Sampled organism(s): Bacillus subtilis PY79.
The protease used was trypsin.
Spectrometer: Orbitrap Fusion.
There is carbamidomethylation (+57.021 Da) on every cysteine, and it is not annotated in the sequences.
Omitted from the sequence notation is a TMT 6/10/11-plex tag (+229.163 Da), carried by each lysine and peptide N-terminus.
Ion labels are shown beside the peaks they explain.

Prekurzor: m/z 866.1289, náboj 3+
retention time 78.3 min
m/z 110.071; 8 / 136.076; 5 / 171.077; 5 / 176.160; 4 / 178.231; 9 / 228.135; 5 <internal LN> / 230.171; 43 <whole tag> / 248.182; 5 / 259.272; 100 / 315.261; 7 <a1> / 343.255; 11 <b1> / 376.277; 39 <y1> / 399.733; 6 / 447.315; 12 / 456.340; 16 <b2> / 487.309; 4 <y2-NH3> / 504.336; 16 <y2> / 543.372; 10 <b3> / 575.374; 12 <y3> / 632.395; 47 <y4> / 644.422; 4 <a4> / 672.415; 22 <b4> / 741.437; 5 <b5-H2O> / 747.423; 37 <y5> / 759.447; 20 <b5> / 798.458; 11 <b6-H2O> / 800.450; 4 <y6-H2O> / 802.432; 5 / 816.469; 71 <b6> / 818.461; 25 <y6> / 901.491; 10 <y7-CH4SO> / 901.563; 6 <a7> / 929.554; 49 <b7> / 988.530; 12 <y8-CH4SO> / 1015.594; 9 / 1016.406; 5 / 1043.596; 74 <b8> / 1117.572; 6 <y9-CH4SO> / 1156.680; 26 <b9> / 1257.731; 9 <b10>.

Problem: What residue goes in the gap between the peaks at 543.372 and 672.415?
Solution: The peaks are 129.043 apart, matching glutamate (E) with residue mass 129.043.

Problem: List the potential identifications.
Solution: ILSESGLNITSAESM(ox)ADGAQK
P(correct): 0.90